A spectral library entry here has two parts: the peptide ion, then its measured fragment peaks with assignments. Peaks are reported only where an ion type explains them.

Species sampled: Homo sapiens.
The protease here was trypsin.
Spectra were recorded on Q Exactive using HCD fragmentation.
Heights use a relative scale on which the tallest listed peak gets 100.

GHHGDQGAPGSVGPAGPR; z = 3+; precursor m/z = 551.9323
127.087  8 PG-CO internal
129.065  2 GA internal
155.081  7 PG internal
158.093  2 y1-NH3
167.093  2 a2
173.056  2 GD internal
175.119  9 y1
195.088  9 b2
226.119  2 GAP internal
242.113  49 PGS internal
249.145  9 y5^2
252.602  2 b5^2
255.145  8 y2-NH3
272.171  2 y2
275.123  2 HH internal
310.115  9 HGD internal
312.166  11 y3-NH3
314.137  17 b3-H2O
329.193  9 y3
332.146  2 b3
336.627  14 b7-NH3^2
341.182  9 PGSV internal
345.141  7 b7^2
372.147  8 b8-NH3^2
380.660  8 b8^2
398.202  3 PGSVG internal
400.230  13 y4
447.741  9 y10^2
480.257  3 y5-NH3
497.283  39 y5
504.194  4 b5
537.277  8 y6-NH3
554.304  100 y6
614.240  3 b6-H2O
632.257  4 b6
653.374  36 y7
661.279  3 a7
671.265  8 b7-H2O
689.272  16 b7
732.317  11 a8
742.299  4 b8-H2O
760.310  29 b8
877.452  3 y10-NH3
894.480  54 y10
1001.414  4 b11
Certainty: confident